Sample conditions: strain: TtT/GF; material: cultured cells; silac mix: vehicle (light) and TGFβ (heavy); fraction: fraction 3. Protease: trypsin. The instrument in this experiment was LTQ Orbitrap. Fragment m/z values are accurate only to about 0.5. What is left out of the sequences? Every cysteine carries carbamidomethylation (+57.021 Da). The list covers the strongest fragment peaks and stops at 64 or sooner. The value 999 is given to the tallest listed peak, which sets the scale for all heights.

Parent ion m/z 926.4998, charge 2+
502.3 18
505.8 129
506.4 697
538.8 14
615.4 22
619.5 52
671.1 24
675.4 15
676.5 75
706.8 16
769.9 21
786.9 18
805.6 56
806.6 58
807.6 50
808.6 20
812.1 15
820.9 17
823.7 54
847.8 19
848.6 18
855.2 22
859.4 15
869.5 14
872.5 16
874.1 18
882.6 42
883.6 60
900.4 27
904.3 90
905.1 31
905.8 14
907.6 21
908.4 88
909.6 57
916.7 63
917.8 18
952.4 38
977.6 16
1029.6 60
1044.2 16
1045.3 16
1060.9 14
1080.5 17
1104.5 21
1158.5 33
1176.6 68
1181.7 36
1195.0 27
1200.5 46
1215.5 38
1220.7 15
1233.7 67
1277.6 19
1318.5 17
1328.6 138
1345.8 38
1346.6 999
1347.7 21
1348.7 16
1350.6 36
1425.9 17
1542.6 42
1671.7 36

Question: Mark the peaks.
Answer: y4 = 506.4, y5 = 619.5, y6 = 676.5, y7-H2O = 805.6, y7-NH3 = 806.6, y7 = 823.7, b8-H2O = 882.6, b8-NH3 = 883.6, b8 = 900.4, y8 = 952.4, b9 = 1029.6, b10-H2O = 1158.5, b10 = 1176.6, y10 = 1181.7, b11 = 1233.7, b12-H2O = 1328.6, b12 = 1346.6, b12 13C = 1347.7

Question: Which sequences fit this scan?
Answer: MALELLTQEFGIPVER[+6.0201] (confidence 99%)

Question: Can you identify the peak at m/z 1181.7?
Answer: The signal at m/z 1181.7 corresponds to y10, namely the last 10 residues (TQEFGIPVER), charge 1+.

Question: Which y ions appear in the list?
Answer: y4, y5, y6, y7, y8 and y10.